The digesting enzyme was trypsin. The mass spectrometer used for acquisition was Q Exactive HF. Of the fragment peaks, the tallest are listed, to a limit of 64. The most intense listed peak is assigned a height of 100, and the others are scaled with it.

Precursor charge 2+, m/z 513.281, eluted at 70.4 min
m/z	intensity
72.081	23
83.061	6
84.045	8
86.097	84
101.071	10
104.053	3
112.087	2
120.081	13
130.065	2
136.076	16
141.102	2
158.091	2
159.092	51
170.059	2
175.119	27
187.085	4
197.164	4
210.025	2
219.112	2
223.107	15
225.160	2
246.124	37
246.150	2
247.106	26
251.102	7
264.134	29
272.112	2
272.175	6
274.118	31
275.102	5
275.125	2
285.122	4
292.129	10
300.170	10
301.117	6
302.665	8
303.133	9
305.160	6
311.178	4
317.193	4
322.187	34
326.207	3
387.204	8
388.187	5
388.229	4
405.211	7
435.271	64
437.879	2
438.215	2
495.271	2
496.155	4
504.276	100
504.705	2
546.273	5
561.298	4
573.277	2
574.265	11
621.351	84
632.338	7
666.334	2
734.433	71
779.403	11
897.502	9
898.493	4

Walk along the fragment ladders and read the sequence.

With m/z 513.281 and charge 2+, the precursor has a neutral mass of 1024.547 Da.

y ladder as read from the C-terminus, with water plus a proton (19.018) as the base:
y1 175.119: +156.101 = R
y2 322.187: +147.068 = F
y3 435.271: +113.084 = L/I
y4 621.351: +186.080 = W
y5 734.433: +113.082 = L/I
y6 897.502: +163.069 = Y
Remainder from the last y ion to MH+: 128.05 = Q

In the b series, reading runs from the N-terminus and begins at a proton (1.007):
b2 292.129: +291.122 = a gap (could be Q + Y, in either order)
b3 405.211: +113.082 = L/I

The assignment is QYLWLFR, and calculation gives its mass as 1024.549 Da. These steps cannot tell L from I.

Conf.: 0.99
Ions assigned: 84.05 Q-NH3 immonium | 86.10 L/I immonium | 101.07 a1 | 112.09 R-NH3 immonium | 120.08 F immonium | 136.08 Y immonium | 158.09 y1-NH3 | 159.09 W immonium | 175.12 y1 | 264.13 a2 | 272.18 int LW-CO | 274.12 b2-H2O | 275.10 b2-NH3 | 292.13 b2 | 300.17 int LW | 302.67 y4-NH3^2 | 305.16 y2-NH3 | 311.18 y4^2 | 322.19 y2 | 387.20 b3-H2O | 388.19 b3-NH3 | 405.21 b3 | 435.27 y3 | 504.28 precursor-H2O^2 | 573.28 b4-H2O | 574.27 b4-NH3 | 621.35 y4 | 734.43 y5 | 897.50 y6